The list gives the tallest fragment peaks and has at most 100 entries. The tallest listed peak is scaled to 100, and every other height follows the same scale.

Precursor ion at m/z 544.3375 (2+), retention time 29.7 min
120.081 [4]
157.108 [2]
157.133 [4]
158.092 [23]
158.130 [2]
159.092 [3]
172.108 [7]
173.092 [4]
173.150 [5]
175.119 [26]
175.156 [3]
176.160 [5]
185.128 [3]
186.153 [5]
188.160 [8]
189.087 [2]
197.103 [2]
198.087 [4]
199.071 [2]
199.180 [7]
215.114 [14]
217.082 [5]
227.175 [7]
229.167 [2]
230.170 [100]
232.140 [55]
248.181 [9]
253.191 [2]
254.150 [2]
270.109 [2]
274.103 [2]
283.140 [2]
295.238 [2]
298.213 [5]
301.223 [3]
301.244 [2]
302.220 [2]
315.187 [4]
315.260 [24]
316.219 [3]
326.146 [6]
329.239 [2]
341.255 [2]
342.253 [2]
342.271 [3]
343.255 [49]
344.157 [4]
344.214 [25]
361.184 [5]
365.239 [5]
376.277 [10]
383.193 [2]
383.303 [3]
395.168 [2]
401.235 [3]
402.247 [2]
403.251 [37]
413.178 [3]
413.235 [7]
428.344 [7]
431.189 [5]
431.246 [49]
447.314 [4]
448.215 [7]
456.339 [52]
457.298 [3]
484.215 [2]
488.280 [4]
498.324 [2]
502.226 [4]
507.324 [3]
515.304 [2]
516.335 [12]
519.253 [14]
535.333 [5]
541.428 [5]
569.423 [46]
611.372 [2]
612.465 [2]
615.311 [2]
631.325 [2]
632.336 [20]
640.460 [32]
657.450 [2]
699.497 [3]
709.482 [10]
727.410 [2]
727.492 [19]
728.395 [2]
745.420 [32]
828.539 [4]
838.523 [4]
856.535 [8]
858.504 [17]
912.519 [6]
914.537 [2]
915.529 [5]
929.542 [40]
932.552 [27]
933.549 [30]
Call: [TMT6plex]-LLLASEGR [confident]
Molecular formula: C45[13C]4H87N12[15N]O14
Precursor mass error: +0.4 ppm
Explained intensity: 60%
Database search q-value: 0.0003
Source protein: Bridge-like lipid transfer protein family member 3A (Bltp3a, A0A8I5ZTR4)
Location: 740-747
Protein's organism: Rattus norvegicus
Precursor neutral mass: 1086.660 Da
What each peak is: 230.170 [tag ion]; 232.140 [y2]; 456.339 [b2]; 343.255 [b1]; 569.423 [b3]; 745.420 [y7]; 640.460 [b4]; 175.119 [y1]; 315.260 [a1]; 158.092 [y1-NH3]; 632.336 [y6]; 727.492 [b5]; 215.114 [y2-NH3]; 519.253 [y5]; 709.482 [b5-H2O]; 856.535 [b6]; 448.215 [y4]; 428.344 [a2]; 199.180 [internal-LL-CO]; 227.175 [internal-LL]; 541.428 [a3]; 298.213 [internal-LLA]; 217.082 [internal-SE]; 361.184 [y3]; 431.189 [y4-NH3]; 535.333 [p-H2O(2+)]; 502.226 [y5-NH3]; 344.157 [y3-NH3]; 828.539 [a6]; 838.523 [b6-H2O]; 157.133 [internal-LA-CO]; 699.497 [a5]; 185.128 [internal-LA]; 615.311 [y6-NH3]; 189.087 [internal-SE-CO]; 199.071 [internal-SE-H2O]; 612.465 [a4]; 728.395 [y7-NH3]; 157.108 [y1-H2O]; 274.103 [internal-SEG]; 727.410 [y7-H2O]

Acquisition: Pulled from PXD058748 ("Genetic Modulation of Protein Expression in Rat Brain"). The sample was prepared from Rattus norvegicus. Experimental condition: material: whole brain. Proteolytic enzyme: trypsin. Measured on Orbitrap Fusion (HCD).